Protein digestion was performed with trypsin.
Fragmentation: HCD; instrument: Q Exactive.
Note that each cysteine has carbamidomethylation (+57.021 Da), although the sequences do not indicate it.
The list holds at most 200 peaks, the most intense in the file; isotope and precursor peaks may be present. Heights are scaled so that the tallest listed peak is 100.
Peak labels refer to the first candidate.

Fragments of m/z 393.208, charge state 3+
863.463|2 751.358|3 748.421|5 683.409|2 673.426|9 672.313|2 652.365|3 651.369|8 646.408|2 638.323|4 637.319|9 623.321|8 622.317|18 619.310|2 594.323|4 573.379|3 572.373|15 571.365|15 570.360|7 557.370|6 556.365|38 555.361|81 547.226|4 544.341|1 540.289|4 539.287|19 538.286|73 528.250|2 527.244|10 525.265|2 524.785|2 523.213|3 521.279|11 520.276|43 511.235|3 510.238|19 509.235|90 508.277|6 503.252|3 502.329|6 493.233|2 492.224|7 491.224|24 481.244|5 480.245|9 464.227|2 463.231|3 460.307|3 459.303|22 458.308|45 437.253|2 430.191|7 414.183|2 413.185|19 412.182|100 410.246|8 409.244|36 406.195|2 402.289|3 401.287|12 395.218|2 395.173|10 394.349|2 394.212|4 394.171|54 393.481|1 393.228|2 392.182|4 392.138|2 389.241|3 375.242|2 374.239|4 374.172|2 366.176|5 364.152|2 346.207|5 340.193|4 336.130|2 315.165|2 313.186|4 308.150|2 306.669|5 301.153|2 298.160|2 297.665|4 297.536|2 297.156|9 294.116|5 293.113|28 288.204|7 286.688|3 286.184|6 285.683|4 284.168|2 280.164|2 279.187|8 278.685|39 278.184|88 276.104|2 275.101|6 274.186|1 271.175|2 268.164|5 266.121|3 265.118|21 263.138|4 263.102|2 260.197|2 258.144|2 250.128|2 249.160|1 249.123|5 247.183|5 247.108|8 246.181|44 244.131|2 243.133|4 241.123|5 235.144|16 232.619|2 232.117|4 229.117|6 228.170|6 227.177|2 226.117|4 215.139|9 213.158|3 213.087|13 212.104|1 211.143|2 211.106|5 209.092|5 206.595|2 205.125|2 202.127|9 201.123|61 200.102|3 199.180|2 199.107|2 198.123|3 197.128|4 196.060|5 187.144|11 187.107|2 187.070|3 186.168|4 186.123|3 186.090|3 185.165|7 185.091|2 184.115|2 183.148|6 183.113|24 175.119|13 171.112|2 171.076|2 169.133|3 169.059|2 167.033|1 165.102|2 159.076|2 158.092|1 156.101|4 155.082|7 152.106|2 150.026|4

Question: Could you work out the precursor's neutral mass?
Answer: Mass (neutral) 1176.602 Da, computed as (m/z − 1.00728) × 3.

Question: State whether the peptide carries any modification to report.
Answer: No, none.

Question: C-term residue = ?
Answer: Residue: lysine (K).

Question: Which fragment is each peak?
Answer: 246.18 [y2], 409.24 [y3], 205.13 [y3(2+)], 538.29 [y4], 651.37 [y5], 748.42 [y6], 524.79 [y9(2+)], 187.07 [b2], 315.17 [b3], 430.19 [b4], 527.24 [b5], 228.17 [y2-H2O], 520.28 [y4-H2O], 169.06 [b2-H2O], 297.16 [b3-H2O], 412.18 [b4-H2O], 206.60 [b4-H2O(2+)], 509.24 [b5-H2O], 622.32 [b6-H2O], 751.36 [b7-H2O], 159.08 [a2], 374.17 [internal-EYV-H2O], 392.18 [internal-EYV], 406.20 [internal-LEY], 503.25 [internal-PLEY], 247.18 [y2 M+1], 298.16 [b3-H2O M+1], 410.25 [y3 M+1], 413.19 [b4-H2O M+1], 510.24 [b5-H2O M+1], 521.28 [y4-H2O M+1], 528.25 [b5 M+1], 539.29 [y4 M+1], 540.29 [y4 M+2], 623.32 [b6-H2O M+1]

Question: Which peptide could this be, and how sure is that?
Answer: EGKDPLEYVK
Assignment confidence: 99%
Other candidates: n/a

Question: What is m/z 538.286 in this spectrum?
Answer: The identity of the m/z 538.286 peak is y4: the last 4 residues (EYVK), charge 1+.